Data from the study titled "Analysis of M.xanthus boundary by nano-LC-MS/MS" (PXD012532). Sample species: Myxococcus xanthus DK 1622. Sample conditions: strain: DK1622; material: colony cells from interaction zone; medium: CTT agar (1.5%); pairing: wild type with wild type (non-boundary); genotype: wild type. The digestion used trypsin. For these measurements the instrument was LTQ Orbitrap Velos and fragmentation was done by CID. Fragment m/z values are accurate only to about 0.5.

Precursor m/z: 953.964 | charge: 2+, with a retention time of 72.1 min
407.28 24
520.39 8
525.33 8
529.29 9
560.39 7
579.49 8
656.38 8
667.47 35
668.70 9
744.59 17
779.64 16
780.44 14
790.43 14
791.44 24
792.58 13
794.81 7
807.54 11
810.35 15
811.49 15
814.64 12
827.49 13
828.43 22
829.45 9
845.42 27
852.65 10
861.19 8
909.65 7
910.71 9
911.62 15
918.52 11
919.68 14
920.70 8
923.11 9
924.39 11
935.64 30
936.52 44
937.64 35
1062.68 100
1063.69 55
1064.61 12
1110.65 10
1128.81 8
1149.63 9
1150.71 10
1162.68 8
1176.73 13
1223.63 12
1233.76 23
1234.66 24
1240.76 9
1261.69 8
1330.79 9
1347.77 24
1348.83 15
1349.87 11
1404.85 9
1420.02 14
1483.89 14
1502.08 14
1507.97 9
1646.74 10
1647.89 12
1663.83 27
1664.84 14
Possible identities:
- GEQSSANGNPNALFLYPK, 99%
Molecular formula: C84H127N23O28
Matched intensity: 48%
Bond coverage: 9 of 17
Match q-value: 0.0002
Protein match: TonB-dependent receptor (MXAN_4746, Q1D365)
Position in protein: 585-602
Observed mass: 1905.913 Da
Order not shown by the fragments: G1-E2, Q3-A6, P10-L13, P17-K18
Fragment ions:
- 407.28: y3
- 520.39: y4
- 560.39: b6
- 656.38: b7-H2O
- 667.47: y5
- 827.49: b9-H2O
- 828.43: b9-NH3
- 829.45: b9-NH3 13C
- 845.42: b9
- 861.19: y16++
- 924.39: b10-H2O
- 1062.68: y9
- 1063.69: y9 13C
- 1176.73: y10
- 1223.63: b13-NH3
- 1233.76: y11
- 1240.76: b13
- 1330.79: y12-NH3
- 1347.77: y12
- 1348.83: y12 13C
- 1646.74: b16-NH3
- 1647.89: b16-NH3 13C
- 1663.83: b16
- 1664.84: b16 13C